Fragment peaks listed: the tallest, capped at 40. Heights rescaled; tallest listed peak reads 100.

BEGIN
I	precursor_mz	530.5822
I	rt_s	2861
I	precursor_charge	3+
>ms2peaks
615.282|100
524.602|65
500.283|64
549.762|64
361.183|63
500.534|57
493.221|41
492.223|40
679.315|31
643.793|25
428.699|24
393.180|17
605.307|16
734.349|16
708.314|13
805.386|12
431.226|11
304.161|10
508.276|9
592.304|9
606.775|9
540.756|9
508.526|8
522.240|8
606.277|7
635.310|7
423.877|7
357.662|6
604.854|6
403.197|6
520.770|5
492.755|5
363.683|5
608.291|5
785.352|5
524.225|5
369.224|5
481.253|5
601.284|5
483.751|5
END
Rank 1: ARDDGQAAAELMGER (confident)
Precursor mass error: -1.0 ppm
Matched intensity: 59%
Backbone bonds with an ion: 8 of 14
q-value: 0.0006
Protein: E3 ubiquitin-protein ligase RNF169 (Rnf169, E9Q7F2)
Residues: 108-122
Species: Mus musculus
Measured neutral mass: 1588.725 Da
Ion assignments: 304.161 (y2), 357.662 (b7(2+)), 361.183 (y3), 393.180 (b8(2+)), 403.197 (y7(2+)), 428.699 (b9(2+)), 492.223 (y4), 493.221 (b10(2+)), 540.756 (b11-H2O(2+)), 549.762 (b11(2+)), 605.307 (y5), 606.277 (b12-H2O(2+)), 606.775 (b12-NH3(2+)), 615.282 (b12(2+)), 643.793 (b13(2+)), 708.314 (b14(2+)), 734.349 (y6), 785.352 (b8), 805.386 (y7)

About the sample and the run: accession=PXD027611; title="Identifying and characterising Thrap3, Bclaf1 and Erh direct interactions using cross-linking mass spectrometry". The sample was prepared from Mus musculus. Recorded for this sample: strain: mouse embryonic stem cells; material: nuclear extract; treatment: DSSO cross-linking; extract: anti-ARID1A immunoprecipitation, high-pH reversed-phase fractionated. Peptides were produced with trypsin as the protease. Mass spectrometer Orbitrap Fusion Lumos, fragmentation CID.